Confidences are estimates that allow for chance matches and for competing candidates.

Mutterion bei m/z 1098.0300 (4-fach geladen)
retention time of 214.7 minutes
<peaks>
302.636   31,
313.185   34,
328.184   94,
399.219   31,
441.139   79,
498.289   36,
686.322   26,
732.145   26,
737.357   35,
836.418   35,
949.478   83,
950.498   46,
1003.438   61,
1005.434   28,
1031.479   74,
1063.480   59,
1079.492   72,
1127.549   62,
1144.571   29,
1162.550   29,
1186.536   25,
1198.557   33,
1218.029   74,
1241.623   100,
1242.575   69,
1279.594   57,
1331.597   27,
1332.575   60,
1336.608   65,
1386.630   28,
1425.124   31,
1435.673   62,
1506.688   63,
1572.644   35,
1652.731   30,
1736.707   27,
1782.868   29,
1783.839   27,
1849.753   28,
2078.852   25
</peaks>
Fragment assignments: 1241.623 (y11); 1435.673 (y13); 1506.688 (y14); 1782.868 (y16); 1162.550 (y21^2); 1279.594 (y23^2); 1336.608 (y24^2); 313.185 (b3); 1031.479 (b9); 1144.571 (b10); 1127.549 (b10-NH3); 328.184 (int. DVL)
Assignment: QALVEFEDVLGAC(+57.02)NAVNYAADNQIYIAGHPAFVNYSTSQK as its M+1 isotope
Confidence in the match: weak
Precursor neutral mass: 4388.091 Da (M+1 peak)

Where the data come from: The sample was obtained from Homo sapiens. Recorded for this sample: strain: OVISE; material: cultured cells; genotype: ARID1A mutant with tet-inducible wild-type ARID1A; treatment: vehicle (DMSO); time: 96 h; medium: RPMI 1640 with 10% fetal calf serum. The proteins underwent trypsin digestion. Fragmentation method: HCD.